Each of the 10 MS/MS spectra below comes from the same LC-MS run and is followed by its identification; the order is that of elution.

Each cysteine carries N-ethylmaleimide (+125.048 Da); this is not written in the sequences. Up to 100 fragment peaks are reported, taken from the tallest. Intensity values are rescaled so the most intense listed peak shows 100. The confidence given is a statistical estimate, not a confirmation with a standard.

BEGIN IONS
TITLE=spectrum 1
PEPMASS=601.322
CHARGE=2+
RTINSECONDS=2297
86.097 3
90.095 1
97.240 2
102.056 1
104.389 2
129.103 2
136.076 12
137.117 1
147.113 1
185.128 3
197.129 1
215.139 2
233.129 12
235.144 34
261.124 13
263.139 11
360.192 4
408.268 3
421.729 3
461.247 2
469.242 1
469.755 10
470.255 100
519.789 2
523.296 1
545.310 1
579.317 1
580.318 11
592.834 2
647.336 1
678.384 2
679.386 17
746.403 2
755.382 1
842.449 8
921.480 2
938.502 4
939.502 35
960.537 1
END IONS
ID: YVPYVGDSK[Label:13C(6)15N(2)]R[Label:13C(6)15N(4)]
Confidence: 99%
Theoretical neutral mass: 1200.6258 Da
Bond coverage: 8 of 9
From protein: Inositol-3-phosphate synthase (Inos, O97477)
Species: Drosophila melanogaster
Order taken from the database: S8-K9
Fragment matches: 136.076 Imm-Y; 185.128 y1; 197.129 int. VP; 233.129 int. PY-CO; 235.144 a2; 261.124 int. PY; 263.139 b2; 360.192 b3; 408.268 y3; 421.729 y7++; 461.247 y8-H2O++; 470.255 y8++; 519.789 y9++; 523.296 y4; 580.318 y5; 679.386 y6; 842.449 y7; 939.502 y8

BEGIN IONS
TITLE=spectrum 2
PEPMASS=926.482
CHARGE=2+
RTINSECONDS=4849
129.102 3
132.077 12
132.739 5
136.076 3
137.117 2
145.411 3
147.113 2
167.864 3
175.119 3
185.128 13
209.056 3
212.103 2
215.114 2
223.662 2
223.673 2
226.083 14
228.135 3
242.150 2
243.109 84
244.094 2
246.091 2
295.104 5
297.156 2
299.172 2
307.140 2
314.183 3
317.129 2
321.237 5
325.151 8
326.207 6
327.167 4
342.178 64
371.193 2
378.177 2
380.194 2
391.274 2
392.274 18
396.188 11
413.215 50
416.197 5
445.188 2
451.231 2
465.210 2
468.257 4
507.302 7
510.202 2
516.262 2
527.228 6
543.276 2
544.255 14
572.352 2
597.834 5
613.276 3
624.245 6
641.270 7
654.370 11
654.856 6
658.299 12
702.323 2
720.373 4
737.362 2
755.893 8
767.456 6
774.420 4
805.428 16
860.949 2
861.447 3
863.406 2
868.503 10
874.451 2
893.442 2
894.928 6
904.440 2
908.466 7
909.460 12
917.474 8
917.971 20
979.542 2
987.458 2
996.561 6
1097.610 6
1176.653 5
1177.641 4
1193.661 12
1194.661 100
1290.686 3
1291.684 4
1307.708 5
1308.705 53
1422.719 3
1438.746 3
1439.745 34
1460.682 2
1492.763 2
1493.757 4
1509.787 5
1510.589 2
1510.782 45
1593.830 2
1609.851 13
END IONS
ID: NQVAMNPTQTIFDAK[Label:13C(6)15N(2)]R[Label:13C(6)15N(4)]
Confidence: 99%
Theoretical neutral mass: 1850.9428 Da
Bond coverage: 14 of 15
From protein: Heat shock 70 kDa protein cognate 4 (Hsc70-4, P11147)
Species: Drosophila melanogaster
Order taken from the database: N1-Q2
Fragment matches: 185.128 y1; 212.103 int. NP; 215.114 a2; 226.083 b2-NH3; 228.135 int. QV; 243.109 b2; 246.091 int. MN; 299.172 int. QVA; 314.183 a3; 317.129 int. AMN; 321.237 y2; 325.151 b3-NH3; 327.167 int. PTQ; 342.178 b3; 392.274 y3; 396.188 b4-NH3; 413.215 b4; 416.197 int. VAMN; 507.302 y4; 516.262 a5; 527.228 b5-NH3; 544.255 b5; 597.834 y10++; 641.270 b6-NH3; 654.370 y5; 654.856 y11++; 658.299 b6; 720.373 y12++; 755.893 y13++; 767.456 y6; 805.428 y14++; 860.949 y15-NH3++; 861.447 y15-NH3++ isotope; 868.503 y7; 917.474 precursor-H2O++; 917.971 precursor-NH3++; 979.542 y8-NH3; 996.561 y8; 1097.610 y9; 1176.653 y10-H2O; 1177.641 y10-NH3; 1194.661 y10; 1290.686 y11-H2O; 1291.684 y11-NH3; 1308.705 y11; 1422.719 y12-NH3; 1439.745 y12; 1460.682 b13; 1492.763 y13-H2O; 1493.757 y13-NH3; 1510.782 y13; 1609.851 y14

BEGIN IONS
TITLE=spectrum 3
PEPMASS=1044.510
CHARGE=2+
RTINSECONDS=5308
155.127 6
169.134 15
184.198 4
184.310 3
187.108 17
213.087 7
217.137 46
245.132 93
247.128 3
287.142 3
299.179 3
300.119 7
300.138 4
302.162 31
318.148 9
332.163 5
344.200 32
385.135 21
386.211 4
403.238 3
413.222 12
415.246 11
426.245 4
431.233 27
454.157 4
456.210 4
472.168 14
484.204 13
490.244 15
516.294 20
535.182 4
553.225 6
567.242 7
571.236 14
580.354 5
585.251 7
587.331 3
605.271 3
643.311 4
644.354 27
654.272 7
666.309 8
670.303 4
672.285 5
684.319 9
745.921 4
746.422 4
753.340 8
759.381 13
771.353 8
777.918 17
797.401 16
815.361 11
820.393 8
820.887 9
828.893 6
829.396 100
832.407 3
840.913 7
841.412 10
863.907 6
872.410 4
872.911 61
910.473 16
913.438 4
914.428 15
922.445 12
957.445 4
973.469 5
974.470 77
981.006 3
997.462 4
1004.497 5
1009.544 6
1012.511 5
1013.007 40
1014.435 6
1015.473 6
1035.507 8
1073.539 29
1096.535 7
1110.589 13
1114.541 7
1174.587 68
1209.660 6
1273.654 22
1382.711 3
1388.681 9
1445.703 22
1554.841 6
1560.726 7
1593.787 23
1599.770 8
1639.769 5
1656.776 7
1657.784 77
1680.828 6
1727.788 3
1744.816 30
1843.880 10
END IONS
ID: IMVSPDGDVTVTNDGATIM[Oxidation]K[Label:13C(6)15N(2)]
Confidence: 99%
Theoretical neutral mass: 2087.0006 Da
Bond coverage: 17 of 19
Order taken from the database: I1-M2, T12-N13
Fragment matches: 155.127 y1; 187.108 int. VS; 213.087 int. PD; 217.137 a2; 245.132 b2; 300.119 int. SPD; 300.138 int. MVS-H2O; 302.162 y2; 318.148 int. MVS; 344.200 b3; 385.135 int. PDGD; 403.238 a4; 413.222 b4-H2O; 415.246 y3; 431.233 b4; 484.204 int. PDGDV; 516.294 y4; 580.354 y6-CH4SO; 585.251 int. PDGDVT; 587.331 y5; 643.311 b6; 644.354 y6; 759.381 y7; 797.401 y16-CH4SO++; 815.361 b8; 820.393 y16-H2O++; 820.887 y16-NH3++; 829.396 y16++; 840.913 y17-CH4SO++; 841.412 y17-CH4SO++ isotope; 863.907 y17-H2O++; 872.911 y17++; 910.473 y9-CH4SO; 913.438 y18-H2O++; 914.428 b9; 922.445 y18++; 957.445 y9-NH3; 974.470 y9; 997.462 b10-H2O; 1009.544 y10-CH4SO; 1012.511 precursor-CH4SO++; 1015.473 b10; 1035.507 precursor-H2O++; 1073.539 y10; 1096.535 b11-H2O; 1110.589 y11-CH4SO; 1114.541 b11; 1174.587 y11; 1209.660 y12-CH4SO; 1273.654 y12; 1388.681 y13; 1445.703 y14; 1560.726 y15; 1593.787 y16-CH4SO; 1639.769 y16-H2O; 1657.784 y16; 1727.788 y17-NH3; 1744.816 y17; 1843.880 y18

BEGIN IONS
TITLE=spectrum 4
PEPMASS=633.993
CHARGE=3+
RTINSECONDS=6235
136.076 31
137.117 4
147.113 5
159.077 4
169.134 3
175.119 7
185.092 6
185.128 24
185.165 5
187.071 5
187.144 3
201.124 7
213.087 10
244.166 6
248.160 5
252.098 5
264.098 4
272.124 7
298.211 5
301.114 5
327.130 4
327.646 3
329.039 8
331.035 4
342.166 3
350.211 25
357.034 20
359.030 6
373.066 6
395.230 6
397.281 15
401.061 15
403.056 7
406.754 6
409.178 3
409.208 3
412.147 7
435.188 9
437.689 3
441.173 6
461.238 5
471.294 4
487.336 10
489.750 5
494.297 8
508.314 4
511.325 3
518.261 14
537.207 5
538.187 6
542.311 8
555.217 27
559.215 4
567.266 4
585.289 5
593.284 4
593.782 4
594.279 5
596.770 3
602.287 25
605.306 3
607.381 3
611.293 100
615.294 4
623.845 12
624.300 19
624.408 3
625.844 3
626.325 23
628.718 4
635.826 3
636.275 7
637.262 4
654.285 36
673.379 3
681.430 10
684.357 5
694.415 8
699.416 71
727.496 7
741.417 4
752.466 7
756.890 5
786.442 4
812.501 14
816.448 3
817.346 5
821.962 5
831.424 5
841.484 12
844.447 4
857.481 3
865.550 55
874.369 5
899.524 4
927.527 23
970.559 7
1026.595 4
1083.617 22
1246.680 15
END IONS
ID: [Delta:H(2)C(2)]-EGGGNNVYGVDIPDALKR
Confidence: 85%
Theoretical neutral mass: 1898.9486 Da
Bond coverage: 12 of 17
Order taken from the database: E1-G2, P13-D14, A15-K17
Fragment matches: 136.076 Imm-Y; 175.119 y1; 185.092 a2; 213.087 b2; 252.098 b3-H2O; 272.124 int. GVD; 327.130 b4; 350.211 y6++; 406.754 y7++; 435.188 int. YGVD; 441.173 b5; 487.336 y4; 537.207 b6-H2O; 538.187 b6-NH3; 542.311 y10++; 555.217 b6; 623.845 y11++; 636.275 b7-H2O; 637.262 b7-NH3; 654.285 b7; 673.379 y12++; 699.416 y6; 812.501 y7; 817.346 b8; 844.447 y16++; 874.369 b9; 927.527 y8; 1026.595 y9; 1083.617 y10; 1246.680 y11

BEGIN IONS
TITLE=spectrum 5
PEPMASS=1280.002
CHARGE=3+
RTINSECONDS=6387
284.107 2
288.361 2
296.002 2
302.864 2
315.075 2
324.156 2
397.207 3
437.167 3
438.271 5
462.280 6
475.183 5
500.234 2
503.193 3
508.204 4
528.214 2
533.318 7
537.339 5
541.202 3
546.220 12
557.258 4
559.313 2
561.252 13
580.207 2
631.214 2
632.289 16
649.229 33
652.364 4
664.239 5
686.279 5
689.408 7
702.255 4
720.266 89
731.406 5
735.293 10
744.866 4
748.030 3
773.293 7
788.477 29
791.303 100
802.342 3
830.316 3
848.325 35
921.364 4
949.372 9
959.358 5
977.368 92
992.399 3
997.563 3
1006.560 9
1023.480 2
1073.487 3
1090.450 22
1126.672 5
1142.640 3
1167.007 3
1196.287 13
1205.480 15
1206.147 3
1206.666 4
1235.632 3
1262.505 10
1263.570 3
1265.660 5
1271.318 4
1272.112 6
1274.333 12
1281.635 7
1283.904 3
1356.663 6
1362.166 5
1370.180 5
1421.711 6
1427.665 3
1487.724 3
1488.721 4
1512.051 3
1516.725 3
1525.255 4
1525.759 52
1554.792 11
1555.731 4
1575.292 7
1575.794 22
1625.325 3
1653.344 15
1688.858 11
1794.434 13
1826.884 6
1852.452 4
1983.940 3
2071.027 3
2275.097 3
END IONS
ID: K[Label:13C(6)15N(2)]DPIAGVVPLQPAPNR[Label:13C(6)15N(4)]QPDATVQYTTSEDQAALYR[Label:13C(6)15N(4)]
Confidence: 90%
Theoretical neutral mass: 3836.9692 Da
Bond coverage: 10 of 34
From protein: Peroxisomal multifunctional enzyme type 2 (Mfe2, Q9VXJ0)
Species: Drosophila melanogaster
Order taken from the database: K1-D2, P3-I4, G6-V7, P9-Q11, P12-D19, A20-V22, Y24-D29, Q30-R35
Fragment matches: 397.207 int. DPIA; 438.271 int. VPLQ; 462.280 b4; 533.318 b5; 537.339 int. PIAGVV; 689.408 b7; 731.406 y6; 788.477 b8; 1006.560 b19++; 1126.672 b11; 1196.287 y33+++; 1274.333 precursor-NH3+++; 1356.663 y24++; 1427.665 y12; 1525.759 y27++; 1555.731 y13; 1575.292 y28++; 1575.794 y28++ isotope; 1653.344 y30++; 1688.858 y31++; 1826.884 y16

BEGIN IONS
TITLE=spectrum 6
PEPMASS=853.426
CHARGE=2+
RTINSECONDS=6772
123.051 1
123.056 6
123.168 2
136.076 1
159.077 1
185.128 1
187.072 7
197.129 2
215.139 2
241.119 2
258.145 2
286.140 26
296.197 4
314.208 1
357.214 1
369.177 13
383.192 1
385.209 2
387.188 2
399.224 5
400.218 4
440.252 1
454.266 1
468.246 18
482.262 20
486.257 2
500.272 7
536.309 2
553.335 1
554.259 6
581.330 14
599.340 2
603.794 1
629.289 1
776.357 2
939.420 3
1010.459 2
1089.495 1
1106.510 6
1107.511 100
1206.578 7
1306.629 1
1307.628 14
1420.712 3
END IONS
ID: DAVITVPAYFNDSQR[Label:13C(6)15N(4)]
Confidence: 99%
Theoretical neutral mass: 1704.8347 Da
Bond coverage: 11 of 14
Order taken from the database: D1-A2, N11-D12, S13-Q14
Fragment matches: 136.076 Imm-Y; 159.077 a2; 185.128 y1; 187.072 b2; 197.129 int. VP; 215.139 int. IT; 258.145 a3; 286.140 b3; 296.197 int. VIT-H2O; 314.208 int. VIT; 383.192 y3-NH3; 399.224 b4; 400.218 y3; 482.262 b5-H2O; 500.272 b5; 554.259 y9++; 581.330 b6-H2O; 599.340 b6; 603.794 y10++; 629.289 y5; 776.357 y6; 939.420 y7; 1010.459 y8; 1089.495 y9-H2O; 1107.511 y9; 1206.578 y10; 1306.629 b12; 1307.628 y11; 1420.712 y12

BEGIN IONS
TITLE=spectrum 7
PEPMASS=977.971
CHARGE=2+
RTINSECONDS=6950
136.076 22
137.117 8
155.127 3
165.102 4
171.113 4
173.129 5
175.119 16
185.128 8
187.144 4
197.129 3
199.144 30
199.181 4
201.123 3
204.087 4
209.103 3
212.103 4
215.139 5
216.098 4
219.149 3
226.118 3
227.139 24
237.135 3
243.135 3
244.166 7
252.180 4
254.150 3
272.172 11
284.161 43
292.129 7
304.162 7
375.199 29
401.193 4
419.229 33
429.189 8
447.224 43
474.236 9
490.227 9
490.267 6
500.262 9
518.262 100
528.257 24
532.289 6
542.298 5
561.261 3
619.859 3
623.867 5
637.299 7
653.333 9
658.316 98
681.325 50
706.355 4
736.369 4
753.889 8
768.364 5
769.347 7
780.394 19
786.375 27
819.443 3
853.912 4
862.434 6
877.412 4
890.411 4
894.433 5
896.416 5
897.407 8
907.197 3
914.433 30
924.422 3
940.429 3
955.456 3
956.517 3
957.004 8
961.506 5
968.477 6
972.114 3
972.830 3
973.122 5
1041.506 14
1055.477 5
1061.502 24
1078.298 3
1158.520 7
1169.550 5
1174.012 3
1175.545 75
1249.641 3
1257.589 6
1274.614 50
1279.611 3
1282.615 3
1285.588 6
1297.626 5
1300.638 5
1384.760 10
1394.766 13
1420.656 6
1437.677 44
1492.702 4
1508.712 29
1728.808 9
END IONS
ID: [Delta:H(2)C(2)]-SLGYAYVNFQQPADAER
Confidence: 90%
Theoretical neutral mass: 1953.9221 Da
Bond coverage: 15 of 16
From protein: Polyadenylate-binding protein (pAbp, P21187)
Species: Drosophila melanogaster
Order taken from the database: S1-L2
Fragment matches: 136.076 Imm-Y; 171.113 int. LG; 175.119 y1; 199.144 a2; 226.118 int. QP; 227.139 b2; 284.161 b3; 292.129 int. GYA; 304.162 y2; 375.199 y3; 419.229 a4; 447.224 b4; 490.227 y4; 490.267 a5; 518.262 b5; 561.261 y5; 653.333 a6; 658.316 y6; 681.325 b6; 768.364 y7-H2O; 769.347 y7-NH3; 780.394 b7; 786.375 y7; 877.412 b8-NH3; 894.433 b8; 896.416 y8-H2O; 897.407 y8-NH3; 914.433 y8; 1041.506 b9; 1061.502 y9; 1158.520 y10-NH3; 1175.545 y10; 1257.589 y11-NH3; 1274.614 y11; 1279.611 b11-H2O; 1297.626 b11; 1420.656 y12-NH3; 1437.677 y12; 1508.712 y13; 1728.808 y15

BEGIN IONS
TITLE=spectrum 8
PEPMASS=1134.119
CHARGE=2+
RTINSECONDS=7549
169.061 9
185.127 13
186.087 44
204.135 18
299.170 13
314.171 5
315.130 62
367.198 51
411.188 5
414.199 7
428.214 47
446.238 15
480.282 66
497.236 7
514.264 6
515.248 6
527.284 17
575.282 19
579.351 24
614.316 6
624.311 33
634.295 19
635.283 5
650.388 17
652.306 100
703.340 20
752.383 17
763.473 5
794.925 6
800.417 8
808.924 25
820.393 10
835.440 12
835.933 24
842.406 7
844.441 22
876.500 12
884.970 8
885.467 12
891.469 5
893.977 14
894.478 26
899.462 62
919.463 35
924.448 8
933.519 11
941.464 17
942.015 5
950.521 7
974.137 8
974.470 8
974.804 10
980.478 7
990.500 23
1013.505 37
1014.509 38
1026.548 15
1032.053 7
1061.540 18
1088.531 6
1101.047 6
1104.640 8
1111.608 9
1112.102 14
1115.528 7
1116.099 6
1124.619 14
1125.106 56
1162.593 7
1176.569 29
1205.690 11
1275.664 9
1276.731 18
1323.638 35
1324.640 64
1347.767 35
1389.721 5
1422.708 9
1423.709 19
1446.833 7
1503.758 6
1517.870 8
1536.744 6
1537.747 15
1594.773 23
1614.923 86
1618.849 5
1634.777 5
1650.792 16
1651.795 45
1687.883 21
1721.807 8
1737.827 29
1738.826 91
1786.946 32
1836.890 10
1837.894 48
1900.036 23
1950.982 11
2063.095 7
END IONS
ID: TLGENHPAVAATLNNLAVLYGK at M+1
Confidence: 99%
Theoretical neutral mass: 2265.2117 Da
Bond coverage: 18 of 21
From protein: Kinesin light chain (Klc, P46824)
Species: Drosophila melanogaster
Order taken from the database: T1-L2, G3-E4, G21-K22
Fragment matches: 185.127 int. LA; 204.135 y2; 299.170 int. NLA; 367.198 y3; 414.199 int. LGEN; 480.282 y4; 497.236 b5-H2O; 515.248 b5; 579.351 y5; 624.311 a6; 634.295 b6-H2O; 635.283 b6-NH3; 650.388 y6; 652.306 b6; 752.383 b15++; 763.473 y7; 800.417 b16-NH3++; 808.924 b16++; 820.393 b8; 835.440 b17-H2O++; 835.933 b17-NH3++; 844.441 b17++; 876.500 y17++; 884.970 b18-H2O++; 885.467 b18-NH3++; 891.469 a9; 893.977 b18++; 894.478 b18++ isotope; 919.463 b9; 933.519 y18++; 942.015 b19-NH3++; 950.521 b19++; 990.500 b10; 1026.548 y20++; 1032.053 b20++; 1061.540 b11; 1104.640 y10; 1124.619 precursor-H2O++; 1125.106 precursor-NH3++; 1162.593 b12; 1205.690 y11; 1275.664 b13; 1276.731 y12; 1347.767 y13; 1389.721 b14; 1446.833 y14; 1503.758 b15; 1517.870 y15; 1614.923 y16; 1687.883 b17; 1786.946 b18; 1900.036 b19; 2063.095 b20

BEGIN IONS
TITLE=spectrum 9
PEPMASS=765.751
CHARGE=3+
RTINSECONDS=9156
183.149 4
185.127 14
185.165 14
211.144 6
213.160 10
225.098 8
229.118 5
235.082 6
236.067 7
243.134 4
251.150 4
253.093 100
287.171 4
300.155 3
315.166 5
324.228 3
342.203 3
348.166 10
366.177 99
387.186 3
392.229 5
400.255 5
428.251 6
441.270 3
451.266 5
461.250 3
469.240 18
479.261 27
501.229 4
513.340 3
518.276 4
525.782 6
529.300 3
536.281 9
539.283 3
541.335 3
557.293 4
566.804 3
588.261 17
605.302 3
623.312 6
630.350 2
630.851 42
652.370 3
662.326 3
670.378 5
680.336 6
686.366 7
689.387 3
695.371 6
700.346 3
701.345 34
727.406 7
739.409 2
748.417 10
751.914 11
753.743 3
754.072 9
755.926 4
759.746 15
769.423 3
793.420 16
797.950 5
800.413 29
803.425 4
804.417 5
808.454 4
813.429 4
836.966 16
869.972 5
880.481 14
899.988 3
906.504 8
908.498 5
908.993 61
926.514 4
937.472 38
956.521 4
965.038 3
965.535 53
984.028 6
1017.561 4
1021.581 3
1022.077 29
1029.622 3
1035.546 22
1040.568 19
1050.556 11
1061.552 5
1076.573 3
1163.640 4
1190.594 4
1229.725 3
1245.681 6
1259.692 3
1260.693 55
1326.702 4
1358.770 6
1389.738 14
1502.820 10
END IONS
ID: DHLLGSGILEPLLHVLSNSDR[Label:13C(6)15N(4)]
Confidence: 99%
Theoretical neutral mass: 2294.2258 Da
Bond coverage: 20 of 20
From protein: Importin subunit alpha (Kap-alpha1, O76521)
Species: Drosophila melanogaster
Order taken from the database: none
Fragment matches: 183.149 int. PL-CO; 185.127 y1; 185.165 int. VL-CO; 211.144 int. PL; 213.160 int. VL; 225.098 a2; 235.082 b2-H2O; 243.134 int. LE; 251.150 int. HL; 253.093 b2; 300.155 y2; 315.166 int. LSN; 324.228 int. PLL; 348.166 b3-H2O; 366.177 b3; 387.186 y3; 451.266 a4; 461.250 b4-H2O; 469.240 y8++; 479.261 b4; 501.229 y4; 518.276 b10++; 525.782 y9++; 536.281 b5; 566.804 b11++; 588.261 y5; 605.302 b6-H2O; 623.312 b6; 630.851 y11++; 662.326 b7-H2O; 680.336 b7; 686.366 y12-H2O++; 695.371 y12++; 701.345 y6; 727.406 y20+++; 739.409 b14-H2O++; 748.417 b14++; 751.914 y13++; 759.746 precursor-H2O+++; 793.420 b8; 797.950 b15++; 800.413 y7; 808.454 y14++; 836.966 y15++; 880.481 y16++; 899.988 y17-H2O++; 906.504 b9; 908.993 y17++; 937.472 y8; 956.521 y18-H2O++; 965.535 y18++; 1022.077 y19++; 1035.546 b10; 1050.556 y9; 1163.640 y10; 1245.681 b12; 1260.693 y11; 1358.770 b13; 1389.738 y12; 1502.820 y13

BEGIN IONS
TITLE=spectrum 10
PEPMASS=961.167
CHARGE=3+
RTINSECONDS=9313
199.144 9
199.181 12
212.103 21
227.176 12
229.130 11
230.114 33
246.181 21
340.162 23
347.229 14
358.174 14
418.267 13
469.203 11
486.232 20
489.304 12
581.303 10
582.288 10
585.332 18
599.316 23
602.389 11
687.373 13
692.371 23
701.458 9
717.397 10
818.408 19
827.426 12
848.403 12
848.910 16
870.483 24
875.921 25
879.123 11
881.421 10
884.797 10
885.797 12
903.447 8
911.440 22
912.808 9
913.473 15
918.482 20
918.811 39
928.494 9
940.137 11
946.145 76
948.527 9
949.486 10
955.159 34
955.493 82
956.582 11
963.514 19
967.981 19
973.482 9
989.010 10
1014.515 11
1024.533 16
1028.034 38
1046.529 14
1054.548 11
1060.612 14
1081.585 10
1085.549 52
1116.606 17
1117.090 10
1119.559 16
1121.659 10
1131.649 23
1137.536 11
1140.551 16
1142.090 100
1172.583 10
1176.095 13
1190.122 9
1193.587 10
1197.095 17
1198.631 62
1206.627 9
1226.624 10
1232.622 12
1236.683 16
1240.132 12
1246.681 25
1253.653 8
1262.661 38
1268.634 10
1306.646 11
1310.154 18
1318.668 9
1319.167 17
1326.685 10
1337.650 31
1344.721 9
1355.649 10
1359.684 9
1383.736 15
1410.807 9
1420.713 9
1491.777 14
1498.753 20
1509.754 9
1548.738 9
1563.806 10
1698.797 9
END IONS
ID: GATQQILDEADR[Label:13C(6)15N(4)]SLHDALCVLAATVK[Label:13C(6)15N(2)]
Confidence: 90%
Theoretical neutral mass: 2880.4770 Da
Bond coverage: 12 of 25
From protein: T-complex protein 1 subunit beta (CCT2, Q9W392)
Species: Drosophila melanogaster
Order taken from the database: G1-A2, A10-D11, R12-L14, A17-K26
Fragment matches: 212.103 b3-H2O; 230.114 b3; 340.162 b4-H2O; 358.174 b4; 469.203 b5-NH3; 486.232 b5; 581.303 b6-H2O; 582.288 b6-NH3; 599.316 b6; 687.373 y12++; 827.426 b8; 870.483 y15++; 884.797 y23+++; 918.482 y24+++; 918.811 y24+++ isotope; 955.159 precursor-H2O+++; 955.493 precursor-NH3+++; 963.514 y17++; 1028.034 y18++; 1085.549 y19++; 1121.659 y10; 1142.090 y20++; 1190.122 y21-NH3++; 1198.631 y21++; 1236.683 y11; 1253.653 y22-H2O++; 1262.661 y22++; 1326.685 y23++

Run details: The material is from Drosophila melanogaster. Experimental condition: strain: S2R+; material: cells; silac mix: Hakai knockdown (heavy) vs lacZ control knockdown (light), forward. Protease used: trypsin. Acquisition details: instrument Q Exactive Plus, fragmentation HCD.